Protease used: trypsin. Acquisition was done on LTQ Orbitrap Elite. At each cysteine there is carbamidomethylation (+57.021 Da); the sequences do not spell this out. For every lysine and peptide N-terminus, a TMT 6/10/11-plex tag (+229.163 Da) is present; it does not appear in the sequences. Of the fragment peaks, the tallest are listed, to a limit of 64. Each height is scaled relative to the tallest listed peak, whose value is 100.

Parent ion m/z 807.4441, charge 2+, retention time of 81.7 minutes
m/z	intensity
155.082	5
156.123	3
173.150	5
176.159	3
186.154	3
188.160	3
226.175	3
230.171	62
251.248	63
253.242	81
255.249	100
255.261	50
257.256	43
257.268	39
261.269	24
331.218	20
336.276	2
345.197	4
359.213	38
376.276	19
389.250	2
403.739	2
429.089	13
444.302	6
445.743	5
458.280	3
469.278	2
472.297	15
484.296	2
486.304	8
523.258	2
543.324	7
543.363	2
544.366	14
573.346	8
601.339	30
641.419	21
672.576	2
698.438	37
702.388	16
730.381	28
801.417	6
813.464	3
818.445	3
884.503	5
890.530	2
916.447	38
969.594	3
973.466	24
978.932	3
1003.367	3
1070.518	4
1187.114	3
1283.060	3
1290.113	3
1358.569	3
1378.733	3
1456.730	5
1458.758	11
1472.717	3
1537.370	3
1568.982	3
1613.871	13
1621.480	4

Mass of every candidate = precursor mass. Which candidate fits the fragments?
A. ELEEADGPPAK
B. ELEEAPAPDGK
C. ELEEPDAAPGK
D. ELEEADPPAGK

Answer: A, ELEEADGPPAK. b and y ions matched to peaks: 14 for A, 8 for B, 6 for C and 10 for D.

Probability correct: 0.99
Assignments: tag ion (230.171) | a1+ (331.218) | b1+ (359.213) | y1+ (376.276) | a2+ (444.302) | b2+ (472.297) | y3+ (544.366) | a3+ (573.346) | b3+ (601.339) | y4+ (641.419) | y5+ (698.438) | a4+ (702.388) | b4+ (730.381) | b5+ (801.417) | y6+ (813.464) | y7+ (884.503) | b6+ (916.447) | b7+ (973.466) | b8+ (1070.518) | precursor+ (1613.871)